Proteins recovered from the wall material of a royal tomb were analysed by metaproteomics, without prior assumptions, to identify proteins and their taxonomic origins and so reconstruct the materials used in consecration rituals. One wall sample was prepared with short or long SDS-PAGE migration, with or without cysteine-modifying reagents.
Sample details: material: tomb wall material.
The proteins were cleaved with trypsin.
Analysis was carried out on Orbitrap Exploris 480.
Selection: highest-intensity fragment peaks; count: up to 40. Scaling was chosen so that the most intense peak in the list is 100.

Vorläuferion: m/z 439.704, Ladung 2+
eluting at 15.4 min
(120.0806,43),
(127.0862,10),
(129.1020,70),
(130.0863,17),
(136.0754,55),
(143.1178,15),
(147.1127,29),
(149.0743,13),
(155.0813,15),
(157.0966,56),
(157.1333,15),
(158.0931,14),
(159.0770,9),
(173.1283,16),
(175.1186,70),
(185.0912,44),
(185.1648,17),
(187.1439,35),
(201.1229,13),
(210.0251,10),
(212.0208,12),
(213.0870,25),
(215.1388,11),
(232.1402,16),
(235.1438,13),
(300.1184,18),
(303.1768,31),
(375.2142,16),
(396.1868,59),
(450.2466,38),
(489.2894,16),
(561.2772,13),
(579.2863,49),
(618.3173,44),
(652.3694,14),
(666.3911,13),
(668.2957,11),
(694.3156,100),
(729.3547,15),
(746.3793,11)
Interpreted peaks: 175.12 y1 +R | 232.14 y2 +G | 303.18 y3 +A | 450.25 y4 +F | 579.29 y5 +E | 694.32 y6 +D | 396.19 y7++ +P | 185.09 b2 +SP | 300.12 b3 +D | 158.09 y1-NH3 | 561.28 y5-H2O | 157.10 a2 | 213.09 int PD | 120.08 Imm-F
Peptide: SPDEFAGR [firm]
Elemental formula: C37H55N11O14 | Share of listed intensity explained: 53% | Backbone bonds with an ion: 7 of 7 | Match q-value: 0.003 | Measured neutral mass: 877.393 Da